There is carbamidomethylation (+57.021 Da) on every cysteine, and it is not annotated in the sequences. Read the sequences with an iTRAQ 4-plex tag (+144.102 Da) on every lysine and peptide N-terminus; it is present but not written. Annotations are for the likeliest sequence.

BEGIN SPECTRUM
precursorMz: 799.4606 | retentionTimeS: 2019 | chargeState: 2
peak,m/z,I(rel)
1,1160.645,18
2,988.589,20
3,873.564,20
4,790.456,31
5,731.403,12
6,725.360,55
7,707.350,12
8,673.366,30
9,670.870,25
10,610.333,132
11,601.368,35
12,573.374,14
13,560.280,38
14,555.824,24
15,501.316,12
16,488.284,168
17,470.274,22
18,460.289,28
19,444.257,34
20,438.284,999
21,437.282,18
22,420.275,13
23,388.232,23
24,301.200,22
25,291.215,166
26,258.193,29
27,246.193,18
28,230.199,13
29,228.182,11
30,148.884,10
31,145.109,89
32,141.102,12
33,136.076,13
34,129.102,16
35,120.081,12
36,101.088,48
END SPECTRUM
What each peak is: 291.215 (y1); 438.284 (y2); 610.333 (y4); 725.360 (y5); 555.824 (y7++); 670.870 (y9++); 258.193 (b1); 488.284 (b3); 601.368 (b4); 873.564 (b5); 437.282 (b5++); 988.589 (b6); 1160.645 (b8); 420.275 (y2-H2O); 707.350 (y5-H2O); 470.274 (b3-H2O); 230.199 (a1); 460.289 (a3); 573.374 (a4); 790.456 (p-H2O++); 388.232 (internal KD); 501.316 (internal IKD); 560.280 (internal KDGD); 120.081 (immonium F); 145.109 (cleaved tag)
First choice: ITEIKDGDFK
How sure: 99%
PTMs: only the fixed ones
Precursor error: -1.4 ppm
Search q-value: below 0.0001
Source protein: Decorin (DCN, P07585)
Location: 93-102
Protein's organism: Homo sapiens
Neutral mass: 1596.907 Da

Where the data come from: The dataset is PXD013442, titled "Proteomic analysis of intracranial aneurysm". organism=Homo sapiens. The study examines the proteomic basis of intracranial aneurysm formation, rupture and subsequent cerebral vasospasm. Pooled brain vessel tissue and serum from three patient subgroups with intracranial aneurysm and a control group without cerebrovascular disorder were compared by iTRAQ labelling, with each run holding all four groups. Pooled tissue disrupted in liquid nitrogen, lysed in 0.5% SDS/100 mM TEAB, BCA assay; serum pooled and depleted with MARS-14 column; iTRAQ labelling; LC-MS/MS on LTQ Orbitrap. The sample: material: brain vessel tissue; groups in itraq mix: control and three intracranial aneurysm subgroups (pooled). Protease for the digest: trypsin. Acquired on LTQ Orbitrap with HCD.